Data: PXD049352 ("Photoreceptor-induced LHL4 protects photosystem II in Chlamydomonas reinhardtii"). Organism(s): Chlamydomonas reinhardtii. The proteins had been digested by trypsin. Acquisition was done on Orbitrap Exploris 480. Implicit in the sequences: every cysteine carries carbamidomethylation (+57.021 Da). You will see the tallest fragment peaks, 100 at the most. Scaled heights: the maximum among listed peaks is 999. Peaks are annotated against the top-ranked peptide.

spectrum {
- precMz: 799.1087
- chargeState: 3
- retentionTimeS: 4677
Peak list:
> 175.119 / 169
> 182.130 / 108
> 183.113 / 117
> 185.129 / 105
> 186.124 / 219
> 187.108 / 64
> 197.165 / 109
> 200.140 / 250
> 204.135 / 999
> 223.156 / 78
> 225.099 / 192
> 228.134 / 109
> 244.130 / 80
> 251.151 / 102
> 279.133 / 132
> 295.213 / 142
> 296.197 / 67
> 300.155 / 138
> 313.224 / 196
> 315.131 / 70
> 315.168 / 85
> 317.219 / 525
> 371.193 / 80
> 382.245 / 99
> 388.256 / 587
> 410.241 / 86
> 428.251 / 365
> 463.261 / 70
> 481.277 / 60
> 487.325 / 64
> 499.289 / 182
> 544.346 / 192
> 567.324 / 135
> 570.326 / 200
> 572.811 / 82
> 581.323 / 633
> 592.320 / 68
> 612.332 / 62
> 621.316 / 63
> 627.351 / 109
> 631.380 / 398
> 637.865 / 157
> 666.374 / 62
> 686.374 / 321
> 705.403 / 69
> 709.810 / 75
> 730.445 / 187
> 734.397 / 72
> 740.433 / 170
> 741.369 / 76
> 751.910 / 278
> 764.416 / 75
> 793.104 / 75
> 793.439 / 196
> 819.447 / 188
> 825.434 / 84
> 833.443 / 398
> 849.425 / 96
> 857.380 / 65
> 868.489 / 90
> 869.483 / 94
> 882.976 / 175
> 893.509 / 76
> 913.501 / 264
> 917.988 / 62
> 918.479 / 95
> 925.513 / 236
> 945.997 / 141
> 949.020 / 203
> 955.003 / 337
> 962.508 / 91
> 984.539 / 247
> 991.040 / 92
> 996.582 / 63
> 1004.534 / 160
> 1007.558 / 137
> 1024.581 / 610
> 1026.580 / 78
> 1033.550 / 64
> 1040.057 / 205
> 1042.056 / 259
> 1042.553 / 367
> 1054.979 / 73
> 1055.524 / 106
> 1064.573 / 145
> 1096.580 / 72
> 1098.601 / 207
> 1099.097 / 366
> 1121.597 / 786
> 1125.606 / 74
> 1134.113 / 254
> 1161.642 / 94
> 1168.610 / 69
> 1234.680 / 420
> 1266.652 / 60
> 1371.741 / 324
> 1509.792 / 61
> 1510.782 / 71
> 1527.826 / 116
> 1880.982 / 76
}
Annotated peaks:
y2: 204.135
y3: 317.219
y4: 388.256
y5: 487.325
y6: 544.346
y7: 631.380
y8: 730.445
y9: 893.509
y10: 1007.558
y11: 1064.573
y12: 1121.597
y13: 1234.680
y14: 1371.741
y14 2+: 686.374
y16: 1527.826
y16 2+: 764.416
y19 2+: 913.501
y20 2+: 949.020
y21 2+: 984.539
y22 2+: 1042.056
y23 2+: 1098.601
y24 2+: 1134.113
b2: 200.140
b3: 313.224
b4: 428.251
b5: 499.289
b6: 570.326
b7: 627.351
b8: 740.433
b9: 868.489
b10: 925.513
b10 2+: 463.261
b11: 1024.581
b12: 1161.642
b12 2+: 581.323
b13 2+: 637.865
b14 2+: 666.374
b16 2+: 751.910
b17 2+: 833.443
b18 2+: 882.976
b20 2+: 955.003
b21 2+: 1004.534
b22 2+: 1040.057
y2-H2O: 186.124
y2-NH3: 187.108
y17-H2O 2+: 819.447
y24-NH3 2+: 1125.606
b2-H2O: 182.130
b2-NH3: 183.113
b3-H2O: 295.213
b3-NH3: 296.197
b4-H2O: 410.241
b5-H2O: 481.277
b12-NH3 2+: 572.811
b20-H2O 2+: 945.997
a11: 996.582
p-H2O 3+: 793.104
p-NH3 3+: 793.439
AL internal: 185.129
HL-CO internal: 223.156
LGG internal: 228.134
VSG internal: 244.130
HL internal: 251.151
ALD internal: 300.155
DAAG internal: 315.131
SGVA internal: 315.168
ALDA internal: 371.193
y22 2+ M+1: 1042.553
y23 2+ M+1: 1099.097
Peptide candidates:
1. KALDAAGLQGVHLGGNYVSGVALGK, 99%
Chemical formula: C106H175N31O32 | Theoretical neutral mass: 2394.3019 Da | Error: +1.0 ppm | Share of listed intensity explained: 85% | Taxon: Chlamydomonas reinhardtii | Precursor neutral mass: 2394.304 Da